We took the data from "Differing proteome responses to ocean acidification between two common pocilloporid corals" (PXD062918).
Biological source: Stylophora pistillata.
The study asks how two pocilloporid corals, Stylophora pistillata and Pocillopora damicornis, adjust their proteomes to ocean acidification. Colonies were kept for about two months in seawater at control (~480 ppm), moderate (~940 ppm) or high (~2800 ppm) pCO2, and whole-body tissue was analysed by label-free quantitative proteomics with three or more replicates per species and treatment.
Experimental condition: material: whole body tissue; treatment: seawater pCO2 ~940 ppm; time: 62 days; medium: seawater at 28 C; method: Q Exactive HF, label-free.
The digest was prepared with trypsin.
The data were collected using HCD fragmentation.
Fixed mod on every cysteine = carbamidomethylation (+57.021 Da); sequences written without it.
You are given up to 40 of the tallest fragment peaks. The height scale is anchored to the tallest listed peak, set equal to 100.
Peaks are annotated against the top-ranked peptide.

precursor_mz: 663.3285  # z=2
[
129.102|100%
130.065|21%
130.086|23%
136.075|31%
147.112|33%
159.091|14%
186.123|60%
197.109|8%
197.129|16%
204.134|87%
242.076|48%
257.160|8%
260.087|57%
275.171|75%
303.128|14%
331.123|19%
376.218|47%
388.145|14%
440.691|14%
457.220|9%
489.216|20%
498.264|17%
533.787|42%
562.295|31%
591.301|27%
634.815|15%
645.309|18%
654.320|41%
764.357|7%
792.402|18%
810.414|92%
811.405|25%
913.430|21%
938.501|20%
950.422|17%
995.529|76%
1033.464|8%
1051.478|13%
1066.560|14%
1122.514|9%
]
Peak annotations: 129.102 y1-H2O | 130.086 y1-NH3 | 147.112 y1 | 159.091 W immonium | 186.123 y2-H2O | 204.134 y2 | 242.076 b3-H2O | 257.160 y3-H2O | 260.087 b3 | 275.171 y3 | 303.128 a4 | 331.123 b4 | 376.218 y4 | 388.145 b5 | 498.264 y9++ | 533.787 y10++ | 562.295 y5 | 591.301 y11++ | 634.815 y12++ | 654.320 precursor-H2O++ | 764.357 b8 | 792.402 y7-H2O | 810.414 y7 | 938.501 y8 | 950.422 b9 | 995.529 y9 | 1033.464 b10-H2O | 1051.478 b10 | 1066.560 y10 | 1122.514 b11
Peptide: GSDAGKFTWTAGK
Chance of being right: 99%
Elemental formula: C59H88N16O19
Error: +1.0 ppm
Matched intensity: 85%
Protein: Calreticulin (Calr, A0A2B4R4E2)
Residues: 44-56
Organism: Stylophora pistillata